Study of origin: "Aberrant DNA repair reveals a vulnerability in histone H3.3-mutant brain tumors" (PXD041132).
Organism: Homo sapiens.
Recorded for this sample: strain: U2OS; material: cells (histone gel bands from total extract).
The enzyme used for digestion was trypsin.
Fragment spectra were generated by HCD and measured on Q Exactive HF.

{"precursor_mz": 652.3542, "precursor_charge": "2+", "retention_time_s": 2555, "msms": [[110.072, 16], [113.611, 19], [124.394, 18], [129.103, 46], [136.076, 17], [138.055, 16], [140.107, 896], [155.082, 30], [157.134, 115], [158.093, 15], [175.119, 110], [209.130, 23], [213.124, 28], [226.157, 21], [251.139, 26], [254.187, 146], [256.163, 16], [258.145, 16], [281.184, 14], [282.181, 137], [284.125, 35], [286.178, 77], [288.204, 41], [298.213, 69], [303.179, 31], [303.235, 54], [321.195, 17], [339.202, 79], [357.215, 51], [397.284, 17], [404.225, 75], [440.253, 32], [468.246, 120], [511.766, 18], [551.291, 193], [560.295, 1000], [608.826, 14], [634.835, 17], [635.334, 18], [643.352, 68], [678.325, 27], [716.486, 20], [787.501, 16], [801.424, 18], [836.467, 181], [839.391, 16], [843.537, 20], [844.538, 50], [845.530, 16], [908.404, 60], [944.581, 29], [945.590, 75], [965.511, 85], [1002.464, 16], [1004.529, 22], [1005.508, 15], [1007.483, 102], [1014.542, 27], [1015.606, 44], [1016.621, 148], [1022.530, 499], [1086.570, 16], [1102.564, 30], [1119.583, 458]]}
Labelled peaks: y1 (175.119), y2 (303.179), y3 (404.225), y4 (551.291), y6 (836.467), y7 (965.511), y8 (1022.530), y8++ (511.766), y9 (1119.583), y9++ (560.295), b2 (282.181), b3 (339.202), b4 (468.246), y1-NH3 (158.093), y8-H2O (1004.529), y8-NH3 (1005.508), y9-NH3 (1102.564), b3-H2O (321.195), b5-NH3 (635.334), a1 (157.134), a2 (254.187), a4 (440.253), precursor-H2O++ (643.352), int PG (155.082), int PGE (284.125), int K(+56.03)T (286.178)
ID: K(+56.03)PGEK(+56.03)TFTQR
Estimated confidence: 0.90
Formula: C58H94N16O18; Precursor error: +0.5 ppm; Matched intensity: 63%; Bond coverage: 8 of 9; From protein: Non-POU domain-containing octamer-binding protein (NONO, Q15233); Location: 64-73; Organism: Homo sapiens; Neutral mass: 1302.694 Da